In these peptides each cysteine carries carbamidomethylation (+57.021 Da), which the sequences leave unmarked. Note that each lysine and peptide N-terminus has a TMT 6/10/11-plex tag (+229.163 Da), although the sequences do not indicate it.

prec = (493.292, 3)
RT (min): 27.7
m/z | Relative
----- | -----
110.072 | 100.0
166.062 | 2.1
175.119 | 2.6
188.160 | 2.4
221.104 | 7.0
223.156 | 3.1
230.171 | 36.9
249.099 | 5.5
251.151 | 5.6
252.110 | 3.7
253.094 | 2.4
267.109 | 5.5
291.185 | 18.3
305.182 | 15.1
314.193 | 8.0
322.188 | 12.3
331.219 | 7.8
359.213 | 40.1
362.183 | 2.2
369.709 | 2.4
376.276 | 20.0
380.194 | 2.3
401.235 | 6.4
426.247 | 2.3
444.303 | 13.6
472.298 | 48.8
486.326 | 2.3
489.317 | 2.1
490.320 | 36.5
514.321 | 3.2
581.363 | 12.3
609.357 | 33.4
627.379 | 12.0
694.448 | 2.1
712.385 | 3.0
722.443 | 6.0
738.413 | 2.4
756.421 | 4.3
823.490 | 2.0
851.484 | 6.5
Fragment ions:
376.276 → y1 +K
490.320 → y2 +N
627.379 → y3 +H
314.193 → y3 2+
756.421 → y4 +E
359.213 → b1 +E
472.298 → b2 +I
609.357 → b3 +H
305.182 → b3 2+
722.443 → b4 +L
851.484 → b5 +E
426.247 → b5 2+
738.413 → y4-H2O
369.709 → y4-H2O 2+
331.219 → a1
444.303 → a2
581.363 → a3
694.448 → a4
823.490 → a5
223.156 → internal IH-CO
249.099 → internal EH-H2O
251.151 → internal IH
252.110 → internal HN
267.109 → internal EH
362.183 → internal HLE-H2O
380.194 → internal HLE
110.072 → imm(H)
230.171 → tag ion
Sequences that fit:
  EIHLEHNK, probability 99%
Modifications: only the fixed ones
Elemental formula: C60[13C]8H110N16[15N]2O18
Theoretical neutral mass: 1476.8455 Da
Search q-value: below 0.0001
Taxon: Mus musculus
Observed mass: 1476.854 Da
Residues whose order the peaks leave open: none

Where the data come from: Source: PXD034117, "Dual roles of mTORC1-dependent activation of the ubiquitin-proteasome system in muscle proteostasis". The biological material was derived from Mus musculus. Protease used: trypsin. Source instrument: Q Exactive HF.